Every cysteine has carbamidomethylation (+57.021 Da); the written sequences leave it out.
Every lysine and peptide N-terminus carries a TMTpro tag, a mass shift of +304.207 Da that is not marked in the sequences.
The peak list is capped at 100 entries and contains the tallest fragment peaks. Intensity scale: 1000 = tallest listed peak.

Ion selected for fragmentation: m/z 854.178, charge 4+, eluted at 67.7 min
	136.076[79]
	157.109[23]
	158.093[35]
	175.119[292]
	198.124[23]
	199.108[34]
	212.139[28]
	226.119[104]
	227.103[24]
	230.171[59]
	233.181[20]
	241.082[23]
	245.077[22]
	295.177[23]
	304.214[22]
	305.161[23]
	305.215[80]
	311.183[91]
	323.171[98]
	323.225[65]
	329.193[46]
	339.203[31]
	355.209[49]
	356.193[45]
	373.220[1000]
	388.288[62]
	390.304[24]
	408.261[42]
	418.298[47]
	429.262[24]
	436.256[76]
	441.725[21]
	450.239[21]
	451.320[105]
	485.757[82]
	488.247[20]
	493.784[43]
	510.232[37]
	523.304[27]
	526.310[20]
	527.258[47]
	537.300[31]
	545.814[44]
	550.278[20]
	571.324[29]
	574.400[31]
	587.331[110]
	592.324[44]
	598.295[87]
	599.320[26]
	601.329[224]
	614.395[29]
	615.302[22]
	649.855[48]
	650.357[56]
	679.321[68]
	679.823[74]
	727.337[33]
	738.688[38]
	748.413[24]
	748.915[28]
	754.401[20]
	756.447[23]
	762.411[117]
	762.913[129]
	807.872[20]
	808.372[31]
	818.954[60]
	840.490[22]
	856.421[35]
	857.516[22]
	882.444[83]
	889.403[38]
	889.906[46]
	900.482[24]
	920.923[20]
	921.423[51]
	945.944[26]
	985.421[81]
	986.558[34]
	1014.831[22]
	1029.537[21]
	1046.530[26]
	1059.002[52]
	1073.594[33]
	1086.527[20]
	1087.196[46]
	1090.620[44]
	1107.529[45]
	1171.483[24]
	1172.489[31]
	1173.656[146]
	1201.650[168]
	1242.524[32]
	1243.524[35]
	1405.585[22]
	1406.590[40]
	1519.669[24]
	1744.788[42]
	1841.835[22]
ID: IRGPEESQPPQLYAAEDDETPAARDPTR
Conf.: 0.90
Mods: only the fixed ones | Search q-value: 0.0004
Fragment assignments: [(175.119, "y(1)"), (373.220, "y(3)"), (488.247, "y(4)"), (807.872, "y(15)^2+"), (889.403, "y(16)^2+"), (945.944, "y(17)^2+"), (418.298, "b(1)"), (574.400, "b(2)"), (857.516, "b(5)"), (429.262, "b(5)^2+"), (986.558, "b(6)"), (493.784, "b(6)^2+"), (1073.594, "b(7)"), (537.300, "b(7)^2+"), (1201.650, "b(8)"), (601.329, "b(8)^2+"), (649.855, "b(9)^2+"), (762.411, "b(11)^2+"), (818.954, "b(12)^2+"), (900.482, "b(13)^2+"), (157.109, "y(1)-18"), (158.093, "y(1)-17"), (355.209, "y(3)-18"), (356.193, "y(3)-17"), (614.395, "b(3)-17"), (840.490, "b(5)-17"), (592.324, "b(8)-18^2+"), (390.304, "a(1)"), (1173.656, "a(8)"), (198.124, "QP-28 internal"), (199.108, "TP internal"), (226.119, "QP internal"), (227.103, "PE internal"), (245.077, "ED internal"), (311.183, "RGP internal"), (323.171, "QPP internal"), (339.203, "PQL internal"), (436.256, "PPQL internal"), (599.320, "PPQLY internal"), (136.076, "immonium Y"), (305.215, "tag ion"), (650.357, "b(9)^2+ 13C"), (762.913, "b(11)^2+ 13C"), (808.372, "y(15)^2+ 13C"), (889.906, "y(16)^2+ 13C")]

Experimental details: The sample analysed here came from Mus musculus. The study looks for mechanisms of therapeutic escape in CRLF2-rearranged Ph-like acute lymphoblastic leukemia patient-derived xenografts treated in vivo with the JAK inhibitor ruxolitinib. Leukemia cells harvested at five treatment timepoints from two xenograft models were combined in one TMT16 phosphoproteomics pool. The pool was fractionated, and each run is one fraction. Conditions of this sample: run type: fraction series; material: leukemia cells from xenograft; health: CRLF2-rearranged Ph-like B-cell acute lymphoblastic leukemia; treatment: ruxolitinib in vivo; extract: TiO2 phosphopeptide enrichment; mixed channels: ruxolitinib 0, 3, 7, 28, 56 days in two xenograft models; fraction: 17. Proteolysis was carried out with trypsin. The instrument in this experiment was Q Exactive HF; ions were fragmented by HCD.